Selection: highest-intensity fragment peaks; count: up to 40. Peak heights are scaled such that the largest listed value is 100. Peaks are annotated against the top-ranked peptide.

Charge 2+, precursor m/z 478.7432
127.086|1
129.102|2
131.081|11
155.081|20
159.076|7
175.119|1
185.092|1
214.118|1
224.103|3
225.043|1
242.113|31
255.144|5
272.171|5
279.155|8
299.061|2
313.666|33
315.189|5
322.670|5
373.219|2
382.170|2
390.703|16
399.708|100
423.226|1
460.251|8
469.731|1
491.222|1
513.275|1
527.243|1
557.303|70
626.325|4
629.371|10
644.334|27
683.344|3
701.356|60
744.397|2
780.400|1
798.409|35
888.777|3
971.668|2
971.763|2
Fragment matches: 175.119: y(1) +R; 272.171: y(2) +P; 373.219: y(3) +T; 460.251: y(4) +S; 557.303: y(5) +P; 279.155: y(5)²⁺; 644.334: y(6) +S; 322.670: y(6)²⁺; 701.356: y(7) +G; 798.409: y(8) +P; 399.708: y(8)²⁺; 159.076: b(2) +SA; 255.144: y(2)-NH3; 626.325: y(6)-H2O; 313.666: y(6)-H2O²⁺; 683.344: y(7)-H2O; 780.400: y(8)-H2O; 390.703: y(8)-H2O²⁺; 382.170: b(5)-H2O; 131.081: a(2); 127.086: int(PG-CO); 155.081: int(PG); 185.092: int(SP); 224.103: int(PGS-H2O); 242.113: int(PGS); 527.243: int(PGSPST)
Matches:
* SAPGSPSTPR [0.99]
Modified residues: none
Chemical formula: C39H65N13O15
Calculated mass: 955.4723 Da
Precursor mass error: -0.5 ppm
Intensity explained: 93%
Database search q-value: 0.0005

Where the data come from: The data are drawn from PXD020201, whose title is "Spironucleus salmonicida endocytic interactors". The biological source of the sample is Spironucleus salmonicida. Experimental condition: extract: native anti-HA co-immunoprecipitation eluate. The proteins had been digested by trypsin. Mass spectrometer used: Orbitrap Fusion Lumos.